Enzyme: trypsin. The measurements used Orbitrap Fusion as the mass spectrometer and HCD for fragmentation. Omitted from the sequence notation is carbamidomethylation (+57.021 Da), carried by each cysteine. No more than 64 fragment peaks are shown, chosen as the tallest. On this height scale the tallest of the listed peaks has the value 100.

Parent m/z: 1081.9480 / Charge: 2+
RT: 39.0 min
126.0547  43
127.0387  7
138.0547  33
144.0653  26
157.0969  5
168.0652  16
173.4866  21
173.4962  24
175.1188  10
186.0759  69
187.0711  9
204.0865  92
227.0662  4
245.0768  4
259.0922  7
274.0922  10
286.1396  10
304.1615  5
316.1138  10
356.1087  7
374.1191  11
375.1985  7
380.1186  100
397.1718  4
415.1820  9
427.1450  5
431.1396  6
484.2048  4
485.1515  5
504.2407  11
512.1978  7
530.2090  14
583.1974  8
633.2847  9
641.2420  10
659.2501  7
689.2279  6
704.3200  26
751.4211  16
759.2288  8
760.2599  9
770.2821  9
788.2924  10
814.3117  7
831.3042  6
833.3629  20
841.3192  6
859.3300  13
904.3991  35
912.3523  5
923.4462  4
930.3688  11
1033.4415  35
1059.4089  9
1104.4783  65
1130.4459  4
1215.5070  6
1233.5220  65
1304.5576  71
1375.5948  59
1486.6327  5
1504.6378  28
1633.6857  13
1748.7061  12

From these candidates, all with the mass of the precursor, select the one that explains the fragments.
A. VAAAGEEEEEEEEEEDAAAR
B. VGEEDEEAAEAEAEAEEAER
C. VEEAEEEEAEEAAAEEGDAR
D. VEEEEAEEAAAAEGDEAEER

The peptide is VGEEDEEAAEAEAEAEEAER (B).

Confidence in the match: 0.99
Fragment assignments: 157.0969 = b2 | 175.1188 = y1 | 187.0711 = int. GE | 227.0662 = int. ED-18 | 245.0768 = int. ED | 259.0922 = int. EE | 286.1396 = b3 | 304.1615 = y2 | 316.1138 = int. GEE | 356.1087 = int. EED-18 | 374.1191 = int. EED | 375.1985 = y3 | 397.1718 = b4-18 | 415.1820 = b4 | 431.1396 = int. GEED | 504.2407 = y4 | 512.1978 = b5-18 | 530.2090 = b5 | 633.2847 = y5 | 641.2420 = b6-18 | 659.2501 = b6 | 704.3200 = y6 | 770.2821 = b7-18 | 788.2924 = b7 | 833.3629 = y7 | 841.3192 = b8-18 | 859.3300 = b8 | 904.3991 = y8 | 912.3523 = b9-18 | 930.3688 = b9 | 1033.4415 = y9 | 1059.4089 = b10 | 1104.4783 = y10 | 1130.4459 = b11 | 1215.5070 = y11-18 | 1233.5220 = y11 | 1304.5576 = y12 | 1375.5948 = y13 | 1486.6327 = y14-18 | 1504.6378 = y14 | 1633.6857 = y15 | 1748.7061 = y16